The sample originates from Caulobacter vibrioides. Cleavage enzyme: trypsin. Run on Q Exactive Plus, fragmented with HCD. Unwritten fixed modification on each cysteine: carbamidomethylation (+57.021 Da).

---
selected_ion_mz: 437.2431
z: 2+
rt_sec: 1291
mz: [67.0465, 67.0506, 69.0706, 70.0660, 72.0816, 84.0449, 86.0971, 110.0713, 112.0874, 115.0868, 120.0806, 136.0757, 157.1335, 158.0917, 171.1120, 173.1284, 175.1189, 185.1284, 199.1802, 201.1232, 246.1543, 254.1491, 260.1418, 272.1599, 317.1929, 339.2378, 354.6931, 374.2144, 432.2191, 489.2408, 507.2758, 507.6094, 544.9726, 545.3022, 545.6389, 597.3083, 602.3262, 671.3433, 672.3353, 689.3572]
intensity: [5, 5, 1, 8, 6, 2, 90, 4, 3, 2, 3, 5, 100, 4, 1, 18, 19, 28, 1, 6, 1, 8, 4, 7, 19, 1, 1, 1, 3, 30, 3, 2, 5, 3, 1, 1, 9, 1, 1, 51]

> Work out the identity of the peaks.
175.1189 → y1 +R
246.1543 → y2 +A
317.1929 → y3 +A
432.2191 → y4 +D
489.2408 → y5 +G
602.3262 → y6 +L
689.3572 → y7 +S
185.1284 → b2 +AI
272.1599 → b3 +S
158.0917 → y1-NH3
671.3433 → y7-H2O
672.3353 → y7-NH3
254.1491 → b3-H2O
157.1335 → a2
171.1120 → int LG
173.1284 → int IS-CO
201.1232 → int IS
86.0971 → immonium L/I
112.0874 → immonium R-NH3

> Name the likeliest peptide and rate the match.
AISLGDAAR
Chance of being right: 0.99

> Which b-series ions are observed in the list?
b2 and b3.

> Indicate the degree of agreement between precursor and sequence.
The theoretical m/z is 437.2431, which gives an error of +0.1 ppm.